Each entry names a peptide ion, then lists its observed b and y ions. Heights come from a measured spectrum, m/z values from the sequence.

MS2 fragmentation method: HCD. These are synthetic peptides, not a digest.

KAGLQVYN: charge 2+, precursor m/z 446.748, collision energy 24
<pre>
Masse 133.0608, Int. 56 [y1]
Masse 200.1394, Int. 3 [b2]
Masse 249.6554, Int. 5 [b5^2]
Masse 296.1241, Int. 27 [y2]
Masse 299.1896, Int. 6 [b6^2]
Masse 370.2449, Int. 8 [b4]
Masse 380.7213, Int. 4 [b7^2]
Masse 395.1925, Int. 3 [y3]
Masse 498.3035, Int. 27 [b5]
Masse 523.2511, Int. 2 [y4]
Masse 597.3719, Int. 100 [b6]
Masse 760.4352, Int. 54 [b7]
</pre>

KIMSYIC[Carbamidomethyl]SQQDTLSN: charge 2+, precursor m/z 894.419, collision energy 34
<pre>
Masse 133.0608, Int. 55 [y1]
Masse 220.0928, Int. 100 [y2]
Masse 242.1863, Int. 8 [b2]
Masse 333.1768, Int. 10 [y3]
Masse 373.2268, Int. 21 [b3]
Masse 434.2245, Int. 2 [y4]
Masse 448.7221, Int. 4 [b7^2]
Masse 460.2588, Int. 12 [b4]
Masse 556.2674, Int. 2 [b9^2]
Masse 620.2966, Int. 5 [b10^2]
Masse 623.3221, Int. 36 [b5]
Masse 677.3101, Int. 4 [y6]
Masse 728.3340, Int. 8 [b12^2]
Masse 736.4062, Int. 61 [b6]
Masse 896.4368, Int. 26 [b7]
Masse 983.4689, Int. 15 [b8]
Masse 1111.5275, Int. 25 [b9]
Masse 1239.5861, Int. 9 [b10]
Masse 1354.6130, Int. 7 [b11]
</pre>

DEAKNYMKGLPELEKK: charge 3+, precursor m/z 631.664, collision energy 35
<pre>
Masse 147.1128, Int. 73 [y1]
Masse 245.0768, Int. 68 [b2]
Masse 275.2078, Int. 48 [y2]
Masse 316.1139, Int. 10 [b3]
Masse 372.2185, Int. 31 [y6^2]
Masse 404.2504, Int. 15 [y3]
Masse 444.2089, Int. 8 [b4]
Masse 517.3344, Int. 20 [y4]
Masse 519.2397, Int. 18 [b9^2]
Masse 521.3188, Int. 4 [y9^2]
Masse 558.2518, Int. 15 [b5]
Masse 575.7817, Int. 6 [b10^2]
Masse 624.3081, Int. 3 [b11^2]
Masse 646.3770, Int. 14 [y5]
Masse 688.8294, Int. 4 [b12^2]
Masse 721.3151, Int. 21 [b6]
Masse 743.4298, Int. 100 [y6]
Masse 789.4396, Int. 6 [y13^2]
Masse 824.9582, Int. 11 [y14^2]
Masse 852.3557, Int. 13 [b7]
Masse 913.5353, Int. 33 [y8]
Masse 1041.6302, Int. 10 [y9]
Masse 1150.5562, Int. 6 [b10]
Masse 1172.6708, Int. 5 [y10]
</pre>

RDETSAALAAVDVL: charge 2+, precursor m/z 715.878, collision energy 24
<pre>
Masse 132.1019, Int. 2 [y1]
Masse 231.1703, Int. 14 [y2]
Masse 346.1973, Int. 4 [y3]
Masse 366.1696, Int. 1 [b7^2]
Masse 422.7116, Int. 14 [b8^2]
Masse 445.2657, Int. 4 [y4]
Masse 458.2302, Int. 67 [b9^2]
Masse 493.7487, Int. 100 [b10^2]
Masse 502.2256, Int. 1 [b4]
Masse 516.3028, Int. 4 [y5]
Masse 543.2829, Int. 58 [b11^2]
Masse 587.3399, Int. 3 [y6]
Masse 589.2576, Int. 1 [b5]
Masse 600.7964, Int. 38 [b12^2]
Masse 650.3306, Int. 14 [b13^2]
Masse 660.2947, Int. 3 [b6]
Masse 700.4240, Int. 1 [y7]
Masse 731.3318, Int. 11 [b7]
Masse 771.4611, Int. 2 [y8]
Masse 844.4159, Int. 22 [b8]
Masse 915.4531, Int. 23 [b9]
Masse 986.4902, Int. 23 [b10]
Masse 1085.5586, Int. 10 [b11]
Masse 1200.5854, Int. 28 [b12]
</pre>

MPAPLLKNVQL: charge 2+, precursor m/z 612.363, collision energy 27
<pre>
Masse 132.1019, Int. 7 [y1]
Masse 229.1005, Int. 19 [b2]
Masse 260.1605, Int. 14 [y2]
Masse 300.1376, Int. 77 [b3]
Masse 462.7975, Int. 44 [y8^2]
Masse 482.7860, Int. 2 [b9^2]
Masse 498.3160, Int. 16 [y9^2]
Masse 510.2745, Int. 7 [b5]
Masse 546.8424, Int. 53 [y10^2]
Masse 601.3668, Int. 12 [y5]
Masse 623.3585, Int. 14 [b6]
Masse 714.4509, Int. 9 [y6]
Masse 751.4535, Int. 5 [b7]
Masse 827.5349, Int. 7 [y7]
Masse 865.4964, Int. 5 [b8]
Masse 924.5877, Int. 100 [y8]
Masse 964.5648, Int. 26 [b9]
Masse 995.6248, Int. 33 [y9]
Masse 1092.6776, Int. 21 [y10]
</pre>

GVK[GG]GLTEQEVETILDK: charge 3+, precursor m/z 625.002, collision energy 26
<pre>
Masse 147.1128, Int. 14 [y1]
Masse 157.0972, Int. 20 [b2]
Masse 262.1397, Int. 30 [y2]
Masse 335.6978, Int. 3 [b6^2]
Masse 359.7027, Int. 3 [y6^2]
Masse 375.2238, Int. 37 [y3]
Masse 399.2350, Int. 36 [b3]
Masse 409.2369, Int. 22 [y7^2]
Masse 456.2565, Int. 7 [b4]
Masse 464.2484, Int. 13 [b8^2]
Masse 473.7582, Int. 3 [y8^2]
Masse 488.3079, Int. 17 [y4]
Masse 528.7697, Int. 48 [b9^2]
Masse 537.7875, Int. 14 [y9^2]
Masse 578.3038, Int. 6 [b10^2]
Masse 589.3555, Int. 50 [y5]
Masse 602.3088, Int. 3 [y10^2]
Masse 642.8251, Int. 2 [b11^2]
Masse 652.8326, Int. 7 [y11^2]
Masse 670.3882, Int. 28 [b6]
Masse 693.3490, Int. 3 [b12^2]
Masse 718.3981, Int. 100 [y6]
Masse 737.8854, Int. 3 [y13^2]
Masse 799.4308, Int. 26 [b7]
Masse 806.4330, Int. 2 [b14^2]
Masse 817.4666, Int. 76 [y7]
Masse 858.9543, Int. 21 [y14^2]
Masse 927.4894, Int. 14 [b8]
Masse 946.5092, Int. 44 [y8]
Masse 1056.5320, Int. 19 [b9]
Masse 1074.5677, Int. 14 [y9]
Masse 1155.6005, Int. 2 [b10]
Masse 1203.6104, Int. 2 [y10]
Masse 1304.6580, Int. 1 [y11]
</pre>

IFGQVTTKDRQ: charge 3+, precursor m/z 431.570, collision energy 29
<pre>
Masse 147.0764, Int. 3 [y1]
Masse 261.1598, Int. 6 [b2]
Masse 303.1775, Int. 8 [y2]
Masse 324.1772, Int. 2 [y5^2]
Masse 374.7010, Int. 8 [y6^2]
Masse 418.2045, Int. 9 [y3]
Masse 424.2352, Int. 15 [y7^2]
Masse 488.2645, Int. 6 [y8^2]
Masse 516.7753, Int. 91 [y9^2]
Masse 546.2994, Int. 9 [y4]
Masse 590.3094, Int. 100 [y10^2]
Masse 647.3471, Int. 18 [y5]
Masse 748.3948, Int. 44 [y6]
Masse 847.4632, Int. 20 [y7]
</pre>

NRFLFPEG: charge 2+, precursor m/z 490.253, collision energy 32
<pre>
Masse 205.0819, Int. 4 [y2]
Masse 271.1513, Int. 5 [b2]
Masse 302.1347, Int. 41 [y3]
Masse 388.2161, Int. 1 [b6^2]
Masse 418.2197, Int. 7 [b3]
Masse 449.2031, Int. 3 [y4]
Masse 531.3038, Int. 35 [b4]
Masse 678.3722, Int. 100 [b5]
</pre>

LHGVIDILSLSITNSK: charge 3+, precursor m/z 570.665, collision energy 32
<pre>
Masse 147.1128, Int. 3 [y1]
Masse 234.1448, Int. 8 [y2]
Masse 251.1503, Int. 15 [b2]
Masse 308.1717, Int. 5 [b3]
Masse 318.1792, Int. 2 [b6^2]
Masse 348.1878, Int. 15 [y3]
Masse 374.7213, Int. 7 [b7^2]
Masse 381.7214, Int. 2 [y7^2]
Masse 407.2401, Int. 12 [b4]
Masse 431.2633, Int. 2 [b8^2]
Masse 449.2354, Int. 39 [y4]
Masse 474.7793, Int. 4 [b9^2]
Masse 520.3242, Int. 10 [b5]
Masse 562.3195, Int. 28 [y5]
Masse 635.3511, Int. 71 [b6]
Masse 649.3515, Int. 100 [y6]
Masse 730.4219, Int. 5 [y14^2]
Masse 748.4352, Int. 100 [b7]
Masse 762.4356, Int. 28 [y7]
Masse 849.4677, Int. 70 [y8]
Masse 861.5193, Int. 16 [b8]
Masse 948.5513, Int. 13 [b9]
Masse 962.5517, Int. 7 [y9]
</pre>

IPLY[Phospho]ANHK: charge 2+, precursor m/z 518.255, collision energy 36
<pre>
Masse 147.1128, Int. 16 [y1]
Masse 211.1441, Int. 22 [b2]
Masse 284.1717, Int. 12 [y2]
Masse 356.6443, Int. 1 [y5^2]
Masse 398.2146, Int. 5 [y3]
Masse 413.1864, Int. 8 [y6^2]
Masse 461.7128, Int. 100 [y7^2]
Masse 469.2518, Int. 9 [y4]
Masse 567.2578, Int. 1 [b4]
Masse 712.2814, Int. 45 [y5]
Masse 825.3655, Int. 47 [y6]
Masse 922.4183, Int. 24 [y7]
</pre>

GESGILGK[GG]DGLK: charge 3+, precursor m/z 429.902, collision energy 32
<pre>
Masse 147.1128, Int. 18 [y1]
Masse 187.0713, Int. 36 [b2]
Masse 260.1969, Int. 3 [y2]
Masse 274.1034, Int. 4 [b3]
Masse 317.2183, Int. 26 [y3]
Masse 331.1248, Int. 2 [b4]
Masse 337.6952, Int. 16 [y5^2]
Masse 366.2060, Int. 3 [y6^2]
Masse 422.7480, Int. 17 [y7^2]
Masse 432.2453, Int. 25 [y4]
Masse 479.2900, Int. 1 [y8^2]
Masse 551.3168, Int. 2 [y10^2]
Masse 557.2930, Int. 4 [b6]
Masse 674.3832, Int. 29 [y5]
Masse 731.4046, Int. 100 [y6]
Masse 844.4887, Int. 70 [y7]
Masse 957.5728, Int. 3 [y8]
</pre>

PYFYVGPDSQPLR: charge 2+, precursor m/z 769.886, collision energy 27
<pre>
Masse 175.1190, Int. 2 [y1]
Masse 261.1234, Int. 38 [b2]
Masse 385.2558, Int. 7 [y3]
Masse 408.1918, Int. 38 [b3]
Masse 484.7616, Int. 2 [y9^2]
Masse 566.2933, Int. 1 [y10^2]
Masse 571.2551, Int. 29 [b4]
Masse 600.3464, Int. 12 [y5]
Masse 639.8275, Int. 2 [y11^2]
Masse 670.3235, Int. 16 [b5]
Masse 727.3450, Int. 7 [b6]
Masse 812.4261, Int. 28 [y7]
Masse 869.4476, Int. 100 [y8]
Masse 968.5160, Int. 43 [y9]
Masse 1131.5793, Int. 31 [y10]
Masse 1154.5153, Int. 1 [b10]
Masse 1278.6477, Int. 34 [y11]
Masse 1441.7111, Int. 5 [y12]
</pre>

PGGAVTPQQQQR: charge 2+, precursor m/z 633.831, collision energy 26
<pre>
Masse 155.0815, Int. 4 [b2]
Masse 175.1190, Int. 3 [y1]
Masse 212.1030, Int. 7 [b3]
Masse 283.1401, Int. 36 [b4]
Masse 303.1775, Int. 2 [y2]
Masse 382.2085, Int. 39 [b5]
Masse 392.7067, Int. 2 [y6^2]
Masse 431.2361, Int. 3 [y3]
Masse 443.2305, Int. 3 [y7^2]
Masse 483.2562, Int. 32 [b6]
Masse 556.7940, Int. 1 [y10^2]
Masse 559.2947, Int. 4 [y4]
Masse 585.3047, Int. 2 [y11^2]
Masse 687.3533, Int. 2 [y5]
Masse 708.3675, Int. 2 [b8]
Masse 784.4060, Int. 100 [y6]
Masse 836.4261, Int. 2 [b9]
Masse 885.4537, Int. 66 [y7]
Masse 964.4847, Int. 1 [b10]
Masse 984.5221, Int. 21 [y8]
Masse 1055.5592, Int. 3 [y9]
Masse 1092.5432, Int. 1 [b11]
Masse 1112.5807, Int. 5 [y10]
Masse 1169.6022, Int. 7 [y11]
</pre>